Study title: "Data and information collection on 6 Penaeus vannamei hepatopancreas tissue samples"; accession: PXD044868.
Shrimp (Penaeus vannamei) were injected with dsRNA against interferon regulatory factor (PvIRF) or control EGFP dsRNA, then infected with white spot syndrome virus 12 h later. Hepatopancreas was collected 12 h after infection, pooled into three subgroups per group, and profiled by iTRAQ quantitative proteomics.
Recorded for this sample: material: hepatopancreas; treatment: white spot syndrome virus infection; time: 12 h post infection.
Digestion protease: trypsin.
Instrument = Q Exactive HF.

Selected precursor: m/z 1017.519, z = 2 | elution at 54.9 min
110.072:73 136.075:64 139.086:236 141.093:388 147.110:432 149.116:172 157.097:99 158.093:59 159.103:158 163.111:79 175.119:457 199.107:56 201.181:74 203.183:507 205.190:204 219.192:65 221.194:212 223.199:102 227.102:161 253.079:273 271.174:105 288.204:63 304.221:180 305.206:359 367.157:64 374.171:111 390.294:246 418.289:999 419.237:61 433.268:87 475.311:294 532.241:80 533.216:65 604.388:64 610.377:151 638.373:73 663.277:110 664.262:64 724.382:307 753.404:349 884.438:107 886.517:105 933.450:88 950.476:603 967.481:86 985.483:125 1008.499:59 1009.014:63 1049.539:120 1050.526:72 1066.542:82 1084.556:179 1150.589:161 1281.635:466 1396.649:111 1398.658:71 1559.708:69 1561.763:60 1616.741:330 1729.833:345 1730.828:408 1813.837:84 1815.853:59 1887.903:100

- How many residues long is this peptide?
  Its length is 15 residues.

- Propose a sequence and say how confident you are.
  (itraq8)-LGYDMTVPEFSAMIR 99%

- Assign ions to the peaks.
  imm(Y): 136.08
y1-NH3: 158.09
y1: 175.12
PE-CO internal: 199.11
PE internal: 227.10
y2-NH3: 271.17
y2: 288.20
PEF internal: 374.17
a1: 390.29
b1: 418.29
y3: 419.24
b2: 475.31
a3: 610.38
b3: 638.37
PEFSAM internal: 663.28
y6: 724.38
b4: 753.40
b5: 884.44
y8-NH3: 933.45
y8: 950.48
b6-H2O: 967.48
b6: 985.48
precursor-H2O²⁺: 1008.50
precursor-NH3²⁺: 1009.01
y9: 1049.54
b7-H2O: 1066.54
b7: 1084.56
y10: 1150.59
y11: 1281.64
y12: 1396.65
y13: 1559.71
y14: 1616.74

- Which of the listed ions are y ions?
  y1, y2, y3, y6, y8, y9, y10, y11, y12, y13 and y14.

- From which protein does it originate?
  DUF885 domain-containing protein (C7M84_006195, A0A423TFI1), residues 350 to 364.

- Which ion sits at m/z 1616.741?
  The ion y14 gives the peak at m/z 1616.741; it corresponds to the last 14 residues (GYDMTVPEFSAMIR), charge 1+.